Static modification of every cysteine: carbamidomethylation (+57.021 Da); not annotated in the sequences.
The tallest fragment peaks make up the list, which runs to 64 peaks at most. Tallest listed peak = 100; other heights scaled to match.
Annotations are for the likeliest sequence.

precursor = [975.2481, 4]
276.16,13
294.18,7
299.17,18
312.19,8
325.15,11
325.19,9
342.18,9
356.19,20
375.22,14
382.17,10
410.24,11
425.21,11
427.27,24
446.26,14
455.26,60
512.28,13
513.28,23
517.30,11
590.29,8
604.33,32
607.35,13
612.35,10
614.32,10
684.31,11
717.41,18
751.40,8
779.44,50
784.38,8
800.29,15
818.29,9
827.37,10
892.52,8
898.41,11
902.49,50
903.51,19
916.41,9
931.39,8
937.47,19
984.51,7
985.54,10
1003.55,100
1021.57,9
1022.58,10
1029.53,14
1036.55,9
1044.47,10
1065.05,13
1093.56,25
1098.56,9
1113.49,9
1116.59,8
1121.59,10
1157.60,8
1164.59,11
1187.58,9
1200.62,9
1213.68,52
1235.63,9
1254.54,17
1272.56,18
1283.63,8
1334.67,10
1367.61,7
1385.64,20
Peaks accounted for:
276.16: y2 +EK
375.22: y3 +V
446.26: y4 +A
517.30: y5 +A
604.33: y6 +S
717.41: y7 +L
902.49: y9 +GQ
1003.55: y10 +T
1213.68: y12 +PI
607.35: y12++
1029.53: y20++
1065.05: y21++ +A
1121.59: y22++ +I
1200.62: y24++ +SA
299.17: b3 +GLQ
356.19: b4 +G
455.26: b5 +V
512.28: b6 +G
1272.56: b13
1385.64: b14 +L
985.54: y10-H2O
1254.54: b13-H2O
1367.61: b14-H2O
427.27: a5
294.18: int(PIT-H2O)
312.19: int(PIT)
342.18: int(QGVG)
Match: GLQGVGPGCTDETLLSAIASALHTSTM[Oxidation]PITGQLSAAVEK (99%)
Modifications: oxidation on M27; Monoisotopic mass: 3896.9500 Da; Mass error: +3.4 ppm; Cleavages seen: 19 of 38; Protein: Methyl-CpG-binding domain protein 3 (MBD3, O95983); Protein's organism: Homo sapiens; Order taken from the database: G1-Q3, P7-T13, S16-A17, S20-M27, P28-I29, G31-Q32, E38-K39

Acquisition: Organism of origin: Homo sapiens. Sample conditions: material: cell line; strain: CAOV3. The protein sample was treated with trypsin for digestion. MS/MS fragmentation: HCD.